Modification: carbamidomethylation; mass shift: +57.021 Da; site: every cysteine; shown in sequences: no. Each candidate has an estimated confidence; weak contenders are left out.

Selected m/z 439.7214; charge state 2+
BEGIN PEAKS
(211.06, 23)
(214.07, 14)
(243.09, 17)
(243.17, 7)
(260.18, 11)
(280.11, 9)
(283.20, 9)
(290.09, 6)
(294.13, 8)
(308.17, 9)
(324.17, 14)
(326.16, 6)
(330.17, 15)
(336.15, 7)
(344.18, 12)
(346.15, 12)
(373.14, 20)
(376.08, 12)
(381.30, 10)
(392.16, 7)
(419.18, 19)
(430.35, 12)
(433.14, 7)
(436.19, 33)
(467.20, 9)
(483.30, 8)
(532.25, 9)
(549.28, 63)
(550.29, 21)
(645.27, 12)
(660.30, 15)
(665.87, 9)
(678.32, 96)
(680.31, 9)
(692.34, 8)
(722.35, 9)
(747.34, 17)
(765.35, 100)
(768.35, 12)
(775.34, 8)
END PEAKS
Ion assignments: {"436.19": "y3+ +TCR", "549.28": "y4+ +L", "678.32": "y5+ +E", "765.35": "y6+ +S", "330.17": "b3+ +LSE", "419.18": "y3-NH3+", "532.25": "y4-NH3+", "660.30": "y5-H2O+", "747.34": "y6-H2O+", "344.18": "int. ELT"}
Likeliest peptide: LSELTCR
Conf.: probable, 95%
Modifications: only the fixed ones; Mass error: -5.1 ppm; Share of listed intensity explained: 54%; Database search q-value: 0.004; Observed mass: 877.428 Da

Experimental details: The sample under study is from Triticum aestivum. Conditions of this sample: strain: Kazanskaya Yubileinaya; material: root tips; extract: water-soluble proteins, in-gel trypsin digest of excised gel band. The protease here was trypsin. Data acquired on timsTOF Pro 2.